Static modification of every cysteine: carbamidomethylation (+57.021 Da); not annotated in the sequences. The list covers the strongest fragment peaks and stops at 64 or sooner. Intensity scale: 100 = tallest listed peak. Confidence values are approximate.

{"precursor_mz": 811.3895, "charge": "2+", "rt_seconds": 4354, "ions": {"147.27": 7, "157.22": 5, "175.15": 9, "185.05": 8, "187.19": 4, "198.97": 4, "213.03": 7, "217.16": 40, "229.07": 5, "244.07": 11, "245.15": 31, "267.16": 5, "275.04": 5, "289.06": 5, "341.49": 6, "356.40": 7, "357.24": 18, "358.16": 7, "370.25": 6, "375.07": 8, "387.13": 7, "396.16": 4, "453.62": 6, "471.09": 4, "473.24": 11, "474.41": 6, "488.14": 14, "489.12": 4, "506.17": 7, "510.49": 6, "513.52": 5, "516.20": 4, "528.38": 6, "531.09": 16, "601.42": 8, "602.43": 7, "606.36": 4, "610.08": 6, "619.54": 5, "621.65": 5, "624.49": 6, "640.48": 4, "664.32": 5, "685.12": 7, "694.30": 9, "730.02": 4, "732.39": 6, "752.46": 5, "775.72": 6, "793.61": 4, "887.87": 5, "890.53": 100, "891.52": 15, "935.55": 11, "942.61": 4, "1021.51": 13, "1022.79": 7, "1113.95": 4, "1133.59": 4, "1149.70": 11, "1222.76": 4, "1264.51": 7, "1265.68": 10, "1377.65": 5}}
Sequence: MLLDQMPVYGSPDR, 0.99
PTMs: none
Elemental formula: C70H112N18O22S2
Monoisotopic mass: 1620.7640 Da
Precursor mass error: +0.3 ppm
Backbone bonds with an ion: 9 of 13
Residues whose order the peaks leave open: M1-L2, P7-V8, G10-S11, P12-D13
Annotation: 175.15 y(1), 387.13 y(3), 531.09 y(5), 694.30 y(6), 890.53 y(8), 1021.51 y(9), 1149.70 y(10), 1264.51 y(11), 1377.65 y(12), 245.15 b(2), 473.24 b(4), 601.42 b(5), 732.39 b(6), 157.22 y(1)-H2O, 370.25 y(3)-NH3, 217.16 a(2), 891.52 y(8) M+1

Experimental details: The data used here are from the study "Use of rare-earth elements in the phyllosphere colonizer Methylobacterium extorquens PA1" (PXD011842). The sample material stems from Methylorubrum extorquens PA1. The sample: strain: PA1; material: bacterial cells. Protease for the digest: trypsin. Precursors were fragmented using HCD; instrument: Orbitrap Fusion. Fragment m/z values are accurate only to about 0.5.